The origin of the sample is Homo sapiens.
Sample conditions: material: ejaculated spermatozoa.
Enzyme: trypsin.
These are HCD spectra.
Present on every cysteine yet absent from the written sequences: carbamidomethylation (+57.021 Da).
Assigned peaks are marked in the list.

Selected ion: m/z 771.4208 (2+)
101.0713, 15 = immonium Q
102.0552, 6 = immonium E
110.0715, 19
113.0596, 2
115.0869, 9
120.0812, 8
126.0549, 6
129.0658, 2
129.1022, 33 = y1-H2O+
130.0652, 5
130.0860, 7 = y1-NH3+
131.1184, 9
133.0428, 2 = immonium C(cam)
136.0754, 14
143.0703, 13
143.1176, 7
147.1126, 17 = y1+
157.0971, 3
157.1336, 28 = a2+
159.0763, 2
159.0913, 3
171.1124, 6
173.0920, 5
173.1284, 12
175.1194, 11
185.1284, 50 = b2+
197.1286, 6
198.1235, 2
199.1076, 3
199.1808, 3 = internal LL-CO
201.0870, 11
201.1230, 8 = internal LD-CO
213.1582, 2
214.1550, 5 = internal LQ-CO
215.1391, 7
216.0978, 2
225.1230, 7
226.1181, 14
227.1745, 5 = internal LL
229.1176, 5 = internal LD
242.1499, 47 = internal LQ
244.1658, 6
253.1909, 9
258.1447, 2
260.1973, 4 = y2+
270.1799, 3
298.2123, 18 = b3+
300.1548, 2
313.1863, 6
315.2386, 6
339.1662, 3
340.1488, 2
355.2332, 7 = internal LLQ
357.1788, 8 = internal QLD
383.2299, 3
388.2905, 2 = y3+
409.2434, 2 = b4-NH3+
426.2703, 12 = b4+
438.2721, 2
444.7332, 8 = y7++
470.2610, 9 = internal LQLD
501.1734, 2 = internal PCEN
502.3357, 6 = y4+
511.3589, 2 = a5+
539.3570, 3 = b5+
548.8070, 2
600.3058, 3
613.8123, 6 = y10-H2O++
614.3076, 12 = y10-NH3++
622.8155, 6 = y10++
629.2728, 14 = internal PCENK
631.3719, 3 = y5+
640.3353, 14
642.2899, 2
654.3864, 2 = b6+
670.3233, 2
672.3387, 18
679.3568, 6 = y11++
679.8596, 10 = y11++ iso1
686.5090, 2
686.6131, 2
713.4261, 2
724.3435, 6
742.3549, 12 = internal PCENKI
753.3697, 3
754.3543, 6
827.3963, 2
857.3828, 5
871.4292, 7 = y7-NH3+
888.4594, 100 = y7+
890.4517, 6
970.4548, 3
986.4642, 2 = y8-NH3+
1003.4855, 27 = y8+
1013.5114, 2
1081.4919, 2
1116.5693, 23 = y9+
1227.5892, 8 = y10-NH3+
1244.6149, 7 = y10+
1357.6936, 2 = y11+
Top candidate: ALLQLDPCENKIK (confidence 99%)
Calculated monoisotopic mass: 1540.8283 Da | Error: -0.8 ppm | Intensity explained: 64% | Backbone bonds with an ion: 10 of 12 | Taxon: Homo sapiens | Residues the ladder does not order: A1-L2, P7-C8